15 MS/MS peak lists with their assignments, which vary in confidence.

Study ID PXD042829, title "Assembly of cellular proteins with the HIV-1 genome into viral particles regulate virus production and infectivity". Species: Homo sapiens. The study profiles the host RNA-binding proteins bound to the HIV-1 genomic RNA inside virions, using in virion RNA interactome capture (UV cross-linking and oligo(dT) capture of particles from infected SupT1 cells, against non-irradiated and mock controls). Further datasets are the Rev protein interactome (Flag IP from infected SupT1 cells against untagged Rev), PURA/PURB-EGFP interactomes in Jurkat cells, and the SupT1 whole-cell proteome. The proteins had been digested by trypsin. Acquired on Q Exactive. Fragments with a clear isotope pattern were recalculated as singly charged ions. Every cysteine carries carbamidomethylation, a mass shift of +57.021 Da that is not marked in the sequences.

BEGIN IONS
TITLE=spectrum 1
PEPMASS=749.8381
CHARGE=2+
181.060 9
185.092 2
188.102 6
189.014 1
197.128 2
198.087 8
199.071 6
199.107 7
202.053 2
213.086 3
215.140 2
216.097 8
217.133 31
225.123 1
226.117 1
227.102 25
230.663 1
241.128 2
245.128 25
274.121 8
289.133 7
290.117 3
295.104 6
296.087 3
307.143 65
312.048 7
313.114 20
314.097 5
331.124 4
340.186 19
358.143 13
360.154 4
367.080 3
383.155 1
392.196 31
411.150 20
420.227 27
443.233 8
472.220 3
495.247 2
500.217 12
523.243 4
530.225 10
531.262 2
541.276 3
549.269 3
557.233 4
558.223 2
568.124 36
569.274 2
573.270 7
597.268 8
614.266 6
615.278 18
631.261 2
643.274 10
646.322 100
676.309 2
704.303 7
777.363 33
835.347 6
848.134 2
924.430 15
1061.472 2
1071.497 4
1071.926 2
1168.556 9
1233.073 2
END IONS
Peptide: QSDPFFMPEICK [confident, 99%]
Observed mass: 1497.662 Da
Peptide ends: one end was not made by the enzyme
Stretches of unproven order: Q1-S2, C11-K12
Ions assigned: y5 646.32; y2 307.14; y6 777.36; int. PFF 392.20; int. PF-CO 217.13; y3 420.23; int. PF 245.13; int. PE 227.10; b3-H2O 313.11; b4-NH3 411.15; int. PEI 340.19; y7 924.43; int. MPE 358.14; int. PEIC 500.22; y9 1168.56; b2-H2O 198.09; int. IC 274.12; b2 216.10; b6-H2O 704.30; y2-H2O 289.13; int. PE-CO 199.11; b7-H2O 835.35; a2 188.10; b2-NH3 199.07; b3-NH3 314.10; int. DPF 360.15; b5-H2O 557.23; y8 1071.50; b3 331.12; y2-NH3 290.12; y4 549.27; int. DP 213.09; y4-H2O 531.26; b5-NH3 558.22; int. DP-CO 185.09

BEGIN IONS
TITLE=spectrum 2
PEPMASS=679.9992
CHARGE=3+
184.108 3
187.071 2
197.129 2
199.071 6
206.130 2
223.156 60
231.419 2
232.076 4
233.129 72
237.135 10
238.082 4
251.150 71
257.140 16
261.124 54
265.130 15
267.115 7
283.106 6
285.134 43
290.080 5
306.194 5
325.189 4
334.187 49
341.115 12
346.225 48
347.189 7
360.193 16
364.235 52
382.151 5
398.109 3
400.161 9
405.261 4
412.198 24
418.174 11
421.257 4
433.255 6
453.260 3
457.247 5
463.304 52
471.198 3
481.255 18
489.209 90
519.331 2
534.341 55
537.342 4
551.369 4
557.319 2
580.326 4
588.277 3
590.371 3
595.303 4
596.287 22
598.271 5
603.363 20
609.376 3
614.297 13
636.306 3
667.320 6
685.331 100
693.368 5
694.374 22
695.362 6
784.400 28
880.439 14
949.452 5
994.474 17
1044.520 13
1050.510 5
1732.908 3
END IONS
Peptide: HIIVACEGNPYVPVHFDA [confident, 99%]
Observed mass: 2036.976 Da
Peptide ends: one end was not made by the enzyme
Stretches of unproven order: H1-I2, E7-G8, P10-Y11, H15-A18
Ions assigned: y6 685.33; y4 489.21; int. PY-CO 233.13; b2 251.15; a2 223.16; b5 534.34; int. PY 261.12; b3 364.24; b4 463.30; int. PVH 334.19; b3-H2O 346.23; int. HF 285.13; y7 784.40; int. PVHFD 596.29; b6 694.37; int. PVHF 481.26; b9 994.47; int. HF-CO 257.14; int. PYV 360.19; b8 880.44; y9 1044.52; int. VH 237.14; int. HFD 400.16; int. VPVH 433.26; y6-H2O 667.32; int. PYVP 457.25; int. PYVPVH 693.37; int. CE 290.08; int. AC 232.08; y5 588.28; y4-H2O 471.20; int. VP 197.13; y2-H2O 187.07

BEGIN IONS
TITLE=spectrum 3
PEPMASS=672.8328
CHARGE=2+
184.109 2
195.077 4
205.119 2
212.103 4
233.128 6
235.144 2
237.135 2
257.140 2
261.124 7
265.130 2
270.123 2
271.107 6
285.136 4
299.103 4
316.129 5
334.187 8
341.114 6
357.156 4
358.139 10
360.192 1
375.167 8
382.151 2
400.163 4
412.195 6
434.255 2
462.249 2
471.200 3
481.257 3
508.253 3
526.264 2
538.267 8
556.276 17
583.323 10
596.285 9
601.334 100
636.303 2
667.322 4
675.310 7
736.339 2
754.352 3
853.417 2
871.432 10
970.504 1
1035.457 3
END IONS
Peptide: NPYVPVHFDASV [fairly confident, 85%]; alternatively anything else [doubtful, 15%]
Observed mass: 1343.651 Da
Peptide ends: one end was not made by the enzyme
Stretches of unproven order: N1-P2, P5-V6, H7-A10, S11-V12
Ions assigned: b3-NH3 358.14; y8 871.43; b3 375.17; y6 675.31; b2-NH3 195.08; b3-H2O 357.16; b2 212.10; y2 205.12; a2 184.11; y8-H2O 853.42; y9 970.50

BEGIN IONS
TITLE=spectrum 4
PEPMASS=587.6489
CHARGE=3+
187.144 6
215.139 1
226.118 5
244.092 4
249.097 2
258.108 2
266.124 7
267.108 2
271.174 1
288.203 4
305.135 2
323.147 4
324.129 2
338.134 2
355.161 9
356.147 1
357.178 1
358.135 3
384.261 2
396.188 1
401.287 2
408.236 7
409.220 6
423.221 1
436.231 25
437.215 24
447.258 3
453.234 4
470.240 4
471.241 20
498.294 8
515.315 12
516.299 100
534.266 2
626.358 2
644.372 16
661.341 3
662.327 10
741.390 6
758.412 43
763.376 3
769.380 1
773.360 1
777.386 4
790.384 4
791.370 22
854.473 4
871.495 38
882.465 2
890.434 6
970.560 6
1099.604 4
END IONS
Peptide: HQGLPQ[+0.9840]EVLNENLLR [tentative, 55%]; alternatively HQ[+0.9840]GLPQEVLNENLLR [doubtful, 25%]; alternatively anything else [doubtful, 20%]
The doubt is over which residue is modified.
Observed mass: 1759.925 Da
Ions assigned under the best match: y6 758.41; y7 871.50; b4 436.23; b8-NH3++ 437.22; b7 791.37; int. Q[+0.9840]EVL 471.24; y5 644.37; b6 662.33; y4-NH3 498.29; a4 408.24; b2 266.12; y8 970.56; b8 890.43; y6-NH3 741.39; b3 323.15; y7-NH3 854.47; y2 288.20; int. NE 244.09; y9 1099.60; a7 763.38; int. NEN 358.14; y3 401.29; y5-H2O 626.36; b3-H2O 305.14; b2-NH3 249.10; int. PQ[+0.9840]E-H2O 338.13; y3-NH3 384.26; int. PQ[+0.9840]E 356.15; b7-H2O 773.36; int. LNE 357.18; y2-NH3 271.17; b7++ 396.19

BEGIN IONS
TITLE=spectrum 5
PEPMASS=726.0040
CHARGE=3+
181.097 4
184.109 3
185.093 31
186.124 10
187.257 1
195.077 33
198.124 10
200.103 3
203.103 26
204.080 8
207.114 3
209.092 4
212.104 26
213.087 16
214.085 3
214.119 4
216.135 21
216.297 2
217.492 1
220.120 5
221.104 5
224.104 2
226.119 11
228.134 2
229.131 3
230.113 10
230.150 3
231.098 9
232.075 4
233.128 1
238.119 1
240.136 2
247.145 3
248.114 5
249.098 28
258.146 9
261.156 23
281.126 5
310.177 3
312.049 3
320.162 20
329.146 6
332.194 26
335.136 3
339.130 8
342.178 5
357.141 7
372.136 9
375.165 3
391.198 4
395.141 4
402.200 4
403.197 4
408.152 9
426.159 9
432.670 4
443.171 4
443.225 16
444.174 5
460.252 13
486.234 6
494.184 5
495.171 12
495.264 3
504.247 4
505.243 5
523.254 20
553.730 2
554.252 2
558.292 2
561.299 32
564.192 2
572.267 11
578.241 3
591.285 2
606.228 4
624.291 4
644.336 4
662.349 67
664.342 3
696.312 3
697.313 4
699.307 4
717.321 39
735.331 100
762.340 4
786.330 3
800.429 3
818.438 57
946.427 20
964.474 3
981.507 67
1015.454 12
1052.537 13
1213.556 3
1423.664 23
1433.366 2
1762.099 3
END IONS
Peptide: ETGSSKYPNCAYK[+27.9949]TTQANK [fairly confident, 90%]
Observed mass: 2174.990 Da
Stretches of unproven order: E1-T2, G3-Y7, P8-C10
Ions assigned: b7-H2O 735.33; y6 662.35; y8 981.51; y7 818.44; y5 561.30; y3 332.19; a2 203.10; int. PN 212.10; y2 261.16; y12 1423.66; int. SK 216.14; int. YK[+27.9949] 320.16; b9-H2O 946.43; b2-H2O 213.09; y4-NH3 443.23; y4 460.25; y9 1052.54; b18++ 1015.45; b6-H2O 572.27; int. SK-H2O 198.12; int. TQ 230.11; int. PNC 372.14; b2 231.10; int. K[+27.9949]T 258.15; int. CA-CO 204.08; b4-H2O 357.14; b5-H2O 444.17; int. CAY 395.14; int. CA 232.08; y6-H2O 644.34; int. PNCA 443.17; int. AYK[+27.9949] 391.20; int. TTQA 402.20; y8-NH3 964.47; int. YPN 375.17; int. PN-CO 184.11; y7-H2O 800.43; int. QA 200.10; int. K[+27.9949]T-CO 230.15; b10-H2O++ 553.73; int. K[+27.9949]T-H2O 240.14

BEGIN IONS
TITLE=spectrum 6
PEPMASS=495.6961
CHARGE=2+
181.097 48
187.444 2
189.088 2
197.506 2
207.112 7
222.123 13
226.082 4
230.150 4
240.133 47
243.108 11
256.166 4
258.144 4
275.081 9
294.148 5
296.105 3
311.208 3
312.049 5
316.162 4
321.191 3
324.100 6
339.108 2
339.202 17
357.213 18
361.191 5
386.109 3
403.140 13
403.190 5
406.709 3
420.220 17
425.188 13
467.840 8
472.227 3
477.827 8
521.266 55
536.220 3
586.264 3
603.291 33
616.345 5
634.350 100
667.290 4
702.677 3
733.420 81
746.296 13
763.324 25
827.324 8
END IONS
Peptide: YCNQMM[+15.9949]K [leaning, 65%]; alternatively anything else [doubtful, 35%]
Observed mass: 989.378 Da
Ions assigned: y5-CH4SO 603.29; y6-CH4SO 763.32; y3 425.19; y6 827.32; b2 324.10; y3-CH4SO 361.19; y2 294.15; y5 667.29; y2-CH4SO 230.15; y4-NH3 536.22; a2 296.11

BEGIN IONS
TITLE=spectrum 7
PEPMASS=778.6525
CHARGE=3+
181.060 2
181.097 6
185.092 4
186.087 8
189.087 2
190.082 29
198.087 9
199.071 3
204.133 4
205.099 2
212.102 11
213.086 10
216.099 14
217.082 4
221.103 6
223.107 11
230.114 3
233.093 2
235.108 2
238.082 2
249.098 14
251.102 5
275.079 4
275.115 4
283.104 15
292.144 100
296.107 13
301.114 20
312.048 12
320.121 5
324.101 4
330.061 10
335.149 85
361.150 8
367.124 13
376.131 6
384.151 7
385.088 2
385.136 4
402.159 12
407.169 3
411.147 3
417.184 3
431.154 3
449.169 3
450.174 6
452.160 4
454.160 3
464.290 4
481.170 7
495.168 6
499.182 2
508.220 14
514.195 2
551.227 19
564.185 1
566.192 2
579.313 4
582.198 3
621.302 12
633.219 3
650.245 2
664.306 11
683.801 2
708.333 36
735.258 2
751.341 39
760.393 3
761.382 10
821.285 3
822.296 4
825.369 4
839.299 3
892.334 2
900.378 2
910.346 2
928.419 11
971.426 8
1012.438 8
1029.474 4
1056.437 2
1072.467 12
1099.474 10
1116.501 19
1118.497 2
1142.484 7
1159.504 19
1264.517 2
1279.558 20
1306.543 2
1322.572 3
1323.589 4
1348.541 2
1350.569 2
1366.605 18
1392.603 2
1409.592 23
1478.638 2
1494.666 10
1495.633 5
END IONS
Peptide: unidentified
Observed mass: 2332.936 Da

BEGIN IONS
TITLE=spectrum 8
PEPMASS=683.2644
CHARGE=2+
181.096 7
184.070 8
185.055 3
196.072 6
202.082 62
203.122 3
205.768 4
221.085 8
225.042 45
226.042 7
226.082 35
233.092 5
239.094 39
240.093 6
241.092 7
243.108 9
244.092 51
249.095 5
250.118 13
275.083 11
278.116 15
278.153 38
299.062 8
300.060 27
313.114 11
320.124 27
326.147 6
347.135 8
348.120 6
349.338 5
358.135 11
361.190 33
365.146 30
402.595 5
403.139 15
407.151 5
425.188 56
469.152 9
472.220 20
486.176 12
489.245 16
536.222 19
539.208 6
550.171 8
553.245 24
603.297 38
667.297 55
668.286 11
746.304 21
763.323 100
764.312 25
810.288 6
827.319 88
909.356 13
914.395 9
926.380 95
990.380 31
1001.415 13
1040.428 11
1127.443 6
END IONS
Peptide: SSSNYCNQM[+15.9949]MK [fairly confident, 85%]; alternatively SSSNYCNQMM[+15.9949]K [doubtful, 15%]
The doubt is over which residue is modified.
Observed mass: 1364.514 Da
Peptide ends: one end was not made by the enzyme
Stretches of unproven order: S1-N4, C6-N7, M10-K11
Ions assigned under the best match: y6-CH4SO 763.32; y7-CH4SO 926.38; y6 827.32; y3 425.19; b3-H2O 244.09; y2 278.15; y3-CH4SO 361.19; y7 990.38; int. SNY 365.15; y4 553.25; y4-NH3 536.22; y4-CH4SO 489.25; int. CNQ 403.14; y8-CH4SO 1040.43; b4-H2O 358.14; int. CNQM[+15.9949] 550.17; int. SNY-H2O 347.14; y6-NH3 810.29; b5 539.21

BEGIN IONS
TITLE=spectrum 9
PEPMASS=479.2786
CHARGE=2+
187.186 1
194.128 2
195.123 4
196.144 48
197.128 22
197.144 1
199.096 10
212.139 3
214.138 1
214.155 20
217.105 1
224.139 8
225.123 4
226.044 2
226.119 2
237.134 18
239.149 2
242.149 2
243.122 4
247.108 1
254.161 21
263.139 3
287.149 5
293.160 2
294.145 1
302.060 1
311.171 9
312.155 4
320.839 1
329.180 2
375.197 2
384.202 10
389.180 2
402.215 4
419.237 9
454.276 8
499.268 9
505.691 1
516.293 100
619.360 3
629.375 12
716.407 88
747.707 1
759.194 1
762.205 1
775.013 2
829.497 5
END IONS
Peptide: QLSLPRFP [confident, 99%]
Observed mass: 956.543 Da
Peptide ends: one end was not made by the enzyme
Stretches of unproven order: F7-P8
Ions assigned: y4 516.29; y6 716.41; int. PR 254.16; a2 214.16; y5 629.38; y3 419.24; b3-H2O 311.17; y4-NH3 499.27; int. SLPR 454.28; b2-H2O 224.14; y7 829.50; y3-NH3 402.22; b3-NH3 312.16; b2-NH3 225.12; y2 263.14; b3 329.18; b2 242.15

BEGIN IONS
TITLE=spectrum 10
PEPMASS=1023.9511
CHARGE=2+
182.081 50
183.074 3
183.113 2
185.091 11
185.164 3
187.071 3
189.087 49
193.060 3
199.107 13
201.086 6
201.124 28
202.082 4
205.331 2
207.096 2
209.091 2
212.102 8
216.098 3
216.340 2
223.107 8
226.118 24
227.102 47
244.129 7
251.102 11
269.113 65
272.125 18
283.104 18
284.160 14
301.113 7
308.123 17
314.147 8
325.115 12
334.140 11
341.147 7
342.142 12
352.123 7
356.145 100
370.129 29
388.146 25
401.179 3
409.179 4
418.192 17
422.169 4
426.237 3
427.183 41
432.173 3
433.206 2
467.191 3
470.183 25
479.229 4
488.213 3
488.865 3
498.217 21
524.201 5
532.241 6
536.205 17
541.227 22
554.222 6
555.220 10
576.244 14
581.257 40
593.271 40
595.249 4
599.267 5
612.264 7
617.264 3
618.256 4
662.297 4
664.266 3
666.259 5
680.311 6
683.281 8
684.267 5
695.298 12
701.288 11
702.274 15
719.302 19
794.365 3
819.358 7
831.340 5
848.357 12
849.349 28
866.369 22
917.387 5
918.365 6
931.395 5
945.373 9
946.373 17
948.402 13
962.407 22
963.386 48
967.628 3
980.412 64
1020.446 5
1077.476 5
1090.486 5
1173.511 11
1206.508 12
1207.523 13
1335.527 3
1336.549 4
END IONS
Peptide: EGNSPSFFNPEEAATVTSY [confident, 99%]
Observed mass: 2045.888 Da
Peptide ends: one end was not made by the enzyme
Stretches of unproven order: E1-G2, P5-F7, P10-E11, E12-T17
Ions assigned: int. PEE 356.15; y2 269.11; b9 980.41; y1 182.08; b9-NH3 963.39; int. PEEA 427.18; int. PSFFN 593.27; b8-NH3 849.35; b4 388.15; int. AAT-H2O 226.12; b8 866.37; b9-H2O 962.41; int. PEEAA 498.22; b7 719.30; b3-H2O 283.10; int. SPS 272.13; b7-NH3 702.27; b11 1206.51; b8-H2O 848.36; b7-H2O 701.29; y2-H2O 251.10; int. AAT 244.13; int. NPE 341.15; b3 301.11; b6-H2O 554.22; int. PEEAAT 599.27; int. PSFF 479.23; b2 187.07; int. FNPE 488.21; b5-H2O 467.19

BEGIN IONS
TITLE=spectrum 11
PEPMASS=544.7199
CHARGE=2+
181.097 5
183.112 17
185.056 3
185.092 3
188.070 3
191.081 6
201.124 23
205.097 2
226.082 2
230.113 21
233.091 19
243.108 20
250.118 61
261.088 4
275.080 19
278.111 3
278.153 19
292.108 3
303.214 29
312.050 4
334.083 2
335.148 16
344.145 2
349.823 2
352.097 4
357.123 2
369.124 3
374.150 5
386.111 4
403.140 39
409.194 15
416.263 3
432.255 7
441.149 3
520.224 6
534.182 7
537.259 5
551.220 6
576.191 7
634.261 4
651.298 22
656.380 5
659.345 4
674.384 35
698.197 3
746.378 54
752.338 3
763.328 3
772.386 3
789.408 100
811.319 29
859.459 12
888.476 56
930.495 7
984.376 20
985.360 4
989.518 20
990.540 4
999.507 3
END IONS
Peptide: NYCNQMMK [confident, 99%]
Observed mass: 1087.425 Da
Peptide ends: one end was not made by the enzyme
Stretches of unproven order: N1-Y2, M7-K8
Ions assigned: a2 250.12; int. CNQ 403.14; y6 811.32; y5 651.30; y2 278.15; y3 409.19; b4-H2O 534.18; y4-NH3 520.22; y4 537.26; int. NQM 374.15; b2-NH3 261.09; y5-NH3 634.26; b2 278.11

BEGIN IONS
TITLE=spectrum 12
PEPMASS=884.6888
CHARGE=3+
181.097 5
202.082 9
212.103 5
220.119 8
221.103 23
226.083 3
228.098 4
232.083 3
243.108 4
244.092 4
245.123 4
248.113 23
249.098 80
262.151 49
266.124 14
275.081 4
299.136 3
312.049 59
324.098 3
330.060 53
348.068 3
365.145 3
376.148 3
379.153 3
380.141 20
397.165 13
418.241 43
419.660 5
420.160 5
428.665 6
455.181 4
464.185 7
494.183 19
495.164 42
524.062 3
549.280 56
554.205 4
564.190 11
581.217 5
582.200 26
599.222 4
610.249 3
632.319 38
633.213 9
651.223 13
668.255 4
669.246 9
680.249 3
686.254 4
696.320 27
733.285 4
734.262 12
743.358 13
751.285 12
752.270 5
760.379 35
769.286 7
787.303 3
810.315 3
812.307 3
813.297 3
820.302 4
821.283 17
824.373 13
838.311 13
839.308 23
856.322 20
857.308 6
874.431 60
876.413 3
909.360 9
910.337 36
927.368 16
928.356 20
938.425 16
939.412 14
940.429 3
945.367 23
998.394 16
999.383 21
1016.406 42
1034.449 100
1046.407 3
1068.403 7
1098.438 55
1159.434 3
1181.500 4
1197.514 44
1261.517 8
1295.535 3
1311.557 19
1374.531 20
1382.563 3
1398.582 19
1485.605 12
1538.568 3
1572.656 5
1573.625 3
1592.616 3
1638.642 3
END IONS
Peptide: QHMDSSTSAASSSNYCNQM[+15.9949]MK[+27.9949]SR [fairly confident, 90%]
Observed mass: 2651.045 Da
Stretches of unproven order: Q1-H2, D4-S5, S8-A9, S11-N14, S22-R23
Ions assigned: y8-CH4SO 1034.45; b2-NH3 249.10; y4 549.28; y8 1098.44; y2 262.15; y9-CH4SO 1197.51; y3 418.24; b10 1016.41; b4-NH3 495.16; y5-CH4SO 632.32; y6-CH4SO 760.38; y5 696.32; b5-NH3 582.20; b2-H2O 248.11; b9 945.37; b10-NH3 999.38; b3-NH3 380.14; b14-NH3 1374.53; b9-NH3 928.36; b8-H2O 856.32; b4-H2O 494.18; y10-CH4SO 1311.56; y11-CH4SO 1398.58; y7 938.43; b10-H2O 998.39; b9-H2O 927.37; b2 266.12; b3 397.17; y6 824.37; int. SN 202.08; y9 1261.52; b7-H2O 769.29; b9-H2O++ 464.19; b8-NH3 857.31; b8-H2O++ 428.67; b5-H2O 581.22; y13-CH4SO 1572.66; int. CN 275.08; b5 599.22; int. NQ 243.11; y2-NH3 245.12; b6 686.25; b3-H2O 379.15; int. SSSN 376.15; int. SNY 365.15; int. YC 324.10; y13-NH3++ 810.32; b7 787.30

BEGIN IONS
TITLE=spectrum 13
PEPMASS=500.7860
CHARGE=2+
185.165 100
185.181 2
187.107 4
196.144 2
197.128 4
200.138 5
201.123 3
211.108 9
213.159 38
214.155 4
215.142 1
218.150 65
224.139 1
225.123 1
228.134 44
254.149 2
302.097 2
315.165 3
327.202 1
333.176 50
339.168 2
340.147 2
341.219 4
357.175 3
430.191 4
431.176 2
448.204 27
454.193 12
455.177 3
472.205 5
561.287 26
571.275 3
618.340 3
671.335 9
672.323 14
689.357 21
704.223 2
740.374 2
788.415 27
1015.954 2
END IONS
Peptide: LVVQIDN[+0.9840]AK [confident, 99%]
Observed mass: 999.557 Da
Stretches of unproven order: L1-V2, V3-Q4, A8-K9
Ions assigned: a2 185.17; y2 218.15; y3 333.18; int. VQ 228.13; b2 213.16; y7 788.42; y4 448.20; y5 561.29; y6-NH3 672.32; y6-H2O 671.34; y2-H2O 200.14; int. QIDN[+0.9840] 472.21; int. VQI 341.22; y4-H2O 430.19; y3-H2O 315.17; y2-NH3 201.12; int. QID 357.18; int. DN[+0.9840]A 302.10; y4-NH3 431.18; int. VVQ 327.20

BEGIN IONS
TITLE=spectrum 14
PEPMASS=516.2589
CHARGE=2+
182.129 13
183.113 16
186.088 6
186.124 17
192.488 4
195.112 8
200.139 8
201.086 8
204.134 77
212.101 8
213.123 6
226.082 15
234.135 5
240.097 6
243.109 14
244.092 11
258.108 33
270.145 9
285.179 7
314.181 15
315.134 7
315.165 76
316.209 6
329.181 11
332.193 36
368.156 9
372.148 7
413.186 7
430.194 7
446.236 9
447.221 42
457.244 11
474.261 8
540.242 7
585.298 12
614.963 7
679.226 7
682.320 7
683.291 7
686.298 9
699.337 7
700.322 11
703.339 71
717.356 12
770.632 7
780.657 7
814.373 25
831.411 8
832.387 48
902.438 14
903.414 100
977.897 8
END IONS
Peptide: KAEGAQN[+0.9840]QGK [confident, 98%]
Observed mass: 1030.503 Da
Stretches of unproven order: G4-A5, G9-K10
Ions assigned: y9 903.41; y2 204.13; y3-NH3 315.17; y7 703.34; y8 832.39; y4 447.22; y3 332.19; int. AEG 258.11; y8-H2O 814.37; y2-H2O 186.12; b2-NH3 183.11; y3-H2O 314.18; b2-H2O 182.13; b6 585.30; b5 457.24; int. QN[+0.9840] 244.09; b7 700.32; b3 329.18; b2 200.14; int. AE 201.09; b7-NH3 683.29; y4-NH3 430.19; b7-H2O 682.32; int. QN[+0.9840]Q 372.15; int. AEG-H2O 240.10; int. QG 186.09

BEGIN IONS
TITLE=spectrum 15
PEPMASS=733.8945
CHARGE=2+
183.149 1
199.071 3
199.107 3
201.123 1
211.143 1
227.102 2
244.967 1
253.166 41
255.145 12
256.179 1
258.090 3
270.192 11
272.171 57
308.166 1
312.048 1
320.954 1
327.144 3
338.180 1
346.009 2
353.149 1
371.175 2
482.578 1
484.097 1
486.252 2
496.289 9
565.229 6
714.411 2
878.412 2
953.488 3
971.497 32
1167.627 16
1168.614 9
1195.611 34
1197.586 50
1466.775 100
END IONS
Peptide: LRPEPCISLEPR [leaning, 80%]; alternatively anything else [doubtful, 20%]
Observed mass: 1465.774 Da
Ions assigned: parent 1466.78; y2 272.17; y10 1197.59; b2-NH3 253.17; b10 1195.61; y8 971.50; y2-NH3 255.15; b2 270.19; b4 496.29; int. PC 258.09; int. PE-CO 199.11; b8 953.49; int. PE 227.10; y8++ 486.25; y6 714.41; int. PCI 371.18; int. IS 201.12